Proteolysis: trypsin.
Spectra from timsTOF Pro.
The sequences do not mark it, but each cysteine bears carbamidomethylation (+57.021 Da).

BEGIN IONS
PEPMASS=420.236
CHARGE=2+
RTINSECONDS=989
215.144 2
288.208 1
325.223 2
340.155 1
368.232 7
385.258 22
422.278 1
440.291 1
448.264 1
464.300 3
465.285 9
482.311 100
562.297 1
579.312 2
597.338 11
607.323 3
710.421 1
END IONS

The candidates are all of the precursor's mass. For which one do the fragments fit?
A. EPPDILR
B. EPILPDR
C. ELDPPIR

C; ELDPPIR.

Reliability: 99%
Peak labels:
m/z 482.311: y4
m/z 385.258: y3
m/z 597.338: y5
m/z 465.285: y4-NH3
m/z 368.232: y3-NH3
m/z 464.300: y4-H2O
m/z 710.421: y6
m/z 288.208: y2
m/z 340.155: b3-H2O